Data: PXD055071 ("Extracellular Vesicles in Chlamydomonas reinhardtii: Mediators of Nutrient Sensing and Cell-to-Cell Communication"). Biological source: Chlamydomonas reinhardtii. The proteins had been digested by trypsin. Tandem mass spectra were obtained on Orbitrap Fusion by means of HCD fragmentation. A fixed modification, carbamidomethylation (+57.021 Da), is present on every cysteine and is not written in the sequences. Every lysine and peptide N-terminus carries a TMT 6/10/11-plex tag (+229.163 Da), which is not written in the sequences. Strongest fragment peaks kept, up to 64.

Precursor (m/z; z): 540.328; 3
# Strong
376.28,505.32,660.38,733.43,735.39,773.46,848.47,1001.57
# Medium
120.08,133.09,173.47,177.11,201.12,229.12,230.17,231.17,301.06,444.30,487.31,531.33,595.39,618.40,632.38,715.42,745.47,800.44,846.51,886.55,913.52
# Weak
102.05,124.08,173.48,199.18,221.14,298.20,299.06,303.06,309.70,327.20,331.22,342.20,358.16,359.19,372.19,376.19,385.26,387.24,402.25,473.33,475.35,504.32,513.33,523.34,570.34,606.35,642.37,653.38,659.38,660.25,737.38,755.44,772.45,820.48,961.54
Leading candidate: TLSELIDLEK
Assignment confidence: 99%
Also possible: n/a
Formula: C67[13C]8H129N13[15N]2O23
Cleavages seen: 9 of 9
Protein match: DNA-directed RNA polymerase subunit beta N-terminal section (rpoB1, Q8HTL6)
Species: Chlamydomonas reinhardtii
Order not fixed by the main ion series: none
Fragment ions:
m/z 773.46: b5+
m/z 660.38: b4+
m/z 733.43: y4+
m/z 505.32: y2+
m/z 376.28: y1+
m/z 1001.57: b7+
m/z 618.40: y3+
m/z 201.12: internal LS
m/z 230.17: cleaved tag
m/z 229.12: internal ID
m/z 886.55: b6+
m/z 846.51: y5+
m/z 745.47: a5+
m/z 531.33: b3+
m/z 715.42: y4-H2O+
m/z 487.31: y2-H2O+
m/z 632.38: a4+
m/z 444.30: b2+
m/z 309.70: y3++
m/z 342.20: internal LID
m/z 102.05: Imm-E
m/z 513.33: b3-H2O+
m/z 755.44: b5-H2O+
m/z 642.37: b4-H2O+
m/z 358.16: internal DLE
m/z 331.22: b1+